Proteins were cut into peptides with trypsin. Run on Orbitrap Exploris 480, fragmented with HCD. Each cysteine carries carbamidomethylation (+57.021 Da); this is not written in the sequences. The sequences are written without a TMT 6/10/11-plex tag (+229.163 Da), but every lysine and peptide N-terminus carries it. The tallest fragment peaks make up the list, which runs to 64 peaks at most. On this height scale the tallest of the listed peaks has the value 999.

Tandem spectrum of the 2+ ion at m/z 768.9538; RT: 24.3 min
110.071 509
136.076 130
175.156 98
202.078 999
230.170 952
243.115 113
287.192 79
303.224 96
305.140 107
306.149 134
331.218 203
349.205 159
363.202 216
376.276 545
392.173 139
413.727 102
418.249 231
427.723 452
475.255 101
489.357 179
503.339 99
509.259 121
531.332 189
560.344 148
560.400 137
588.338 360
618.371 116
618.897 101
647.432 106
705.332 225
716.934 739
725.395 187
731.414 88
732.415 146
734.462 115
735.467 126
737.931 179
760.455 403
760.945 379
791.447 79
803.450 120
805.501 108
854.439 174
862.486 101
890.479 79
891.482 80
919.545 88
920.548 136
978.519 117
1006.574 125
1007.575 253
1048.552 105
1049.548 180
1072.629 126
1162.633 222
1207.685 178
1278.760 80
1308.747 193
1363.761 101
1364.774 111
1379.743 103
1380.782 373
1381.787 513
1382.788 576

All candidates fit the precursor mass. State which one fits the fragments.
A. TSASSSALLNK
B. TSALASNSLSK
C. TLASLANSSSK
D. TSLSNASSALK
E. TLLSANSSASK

Best fit: D

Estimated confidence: near certain
Assigned peaks:
230.170 → intact tag
376.276 → y1+
760.455 → parent-NH3++
418.249 → b2+
331.218 → b1+
531.332 → b3+
489.357 → y2+
732.415 → b5+
560.400 → y3+
1006.574 → y8+
803.450 → b6+
618.371 → b4+
734.462 → y5+
805.501 → y6+
647.432 → y4+
1048.552 → b9+
862.486 → a7+
503.339 → a3+
303.224 → a1+
919.545 → y7+
891.482 → b7+ 13C
890.479 → b7+